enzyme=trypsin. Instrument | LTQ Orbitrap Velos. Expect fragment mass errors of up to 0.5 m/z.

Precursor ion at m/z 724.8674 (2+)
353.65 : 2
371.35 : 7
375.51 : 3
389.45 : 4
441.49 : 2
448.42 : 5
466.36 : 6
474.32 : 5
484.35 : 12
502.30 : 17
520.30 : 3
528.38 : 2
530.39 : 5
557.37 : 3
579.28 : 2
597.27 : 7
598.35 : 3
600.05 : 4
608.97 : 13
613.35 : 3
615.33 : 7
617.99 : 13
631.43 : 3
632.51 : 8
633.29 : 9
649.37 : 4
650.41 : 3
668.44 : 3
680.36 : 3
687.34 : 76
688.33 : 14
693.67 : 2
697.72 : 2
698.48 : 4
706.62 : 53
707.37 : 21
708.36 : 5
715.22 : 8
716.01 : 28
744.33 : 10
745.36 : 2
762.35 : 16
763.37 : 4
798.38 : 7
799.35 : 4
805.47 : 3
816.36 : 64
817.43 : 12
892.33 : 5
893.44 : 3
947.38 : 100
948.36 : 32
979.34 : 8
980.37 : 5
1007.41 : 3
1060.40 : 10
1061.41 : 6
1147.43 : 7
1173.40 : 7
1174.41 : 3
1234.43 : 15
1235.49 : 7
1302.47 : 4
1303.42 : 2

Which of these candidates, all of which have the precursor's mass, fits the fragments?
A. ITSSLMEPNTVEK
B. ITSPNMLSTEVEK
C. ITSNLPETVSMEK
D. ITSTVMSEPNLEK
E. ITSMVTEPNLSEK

Candidate A. Ion matches (b and y): 17 for A, 8 for B, 6 for C, 14 for D and 10 for E.

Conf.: 0.99
Ion assignments: {"484.35": "b5-H2O+", "502.30": "b5+", "608.97": "y11-H2O++", "615.33": "b6-H2O+", "617.99": "y11++", "633.29": "b6+", "668.44": "y12++", "687.34": "y6+", "688.33": "y6+ 13C", "716.01": "precursor-H2O++", "744.33": "b7-H2O+", "745.36": "b7-H2O+ 13C", "762.35": "b7+", "763.37": "b7+ 13C", "798.38": "y7-H2O+", "816.36": "y7+", "817.43": "y7+ 13C", "947.38": "y8+", "948.36": "y8+ 13C", "1060.40": "y9+", "1061.41": "y9+ 13C", "1147.43": "y10+", "1173.40": "b11+", "1174.41": "b11+ 13C", "1234.43": "y11+", "1235.49": "y11+ 13C", "1302.47": "b12+", "1303.42": "b12+ 13C"}